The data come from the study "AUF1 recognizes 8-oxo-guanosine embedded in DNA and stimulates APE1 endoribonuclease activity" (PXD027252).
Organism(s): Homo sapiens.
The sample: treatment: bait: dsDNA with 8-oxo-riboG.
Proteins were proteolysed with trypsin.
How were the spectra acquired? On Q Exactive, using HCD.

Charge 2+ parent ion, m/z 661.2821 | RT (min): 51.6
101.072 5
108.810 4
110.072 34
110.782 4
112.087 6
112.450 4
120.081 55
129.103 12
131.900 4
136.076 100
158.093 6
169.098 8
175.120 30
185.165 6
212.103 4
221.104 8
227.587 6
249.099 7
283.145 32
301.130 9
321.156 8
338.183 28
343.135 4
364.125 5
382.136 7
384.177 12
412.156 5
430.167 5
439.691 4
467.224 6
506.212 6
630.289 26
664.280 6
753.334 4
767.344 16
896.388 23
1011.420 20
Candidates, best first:
1. YFDEHYEYR | 99%
Mods: none; Calculated monoisotopic mass: 1320.5411 Da; Precursor mass error: +6.5 ppm; Share of listed intensity explained: 82%; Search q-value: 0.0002; Order not shown by the fragments: Y1-F2
Interpreted peaks: 175.120 (y1) | 338.183 (y2) | 467.224 (y3) | 630.289 (y4) | 767.344 (y5) | 384.177 (y5++) | 896.388 (y6) | 1011.420 (y7) | 506.212 (y7++) | 158.093 (y1-NH3) | 321.156 (y2-NH3) | 439.691 (y6-H2O++) | 283.145 (a2) | 301.130 (int HY) | 364.125 (int DEH-H2O) | 382.136 (int DEH) | 110.072 (H immonium) | 112.087 (R-NH3 immonium) | 120.081 (F immonium) | 136.076 (Y immonium)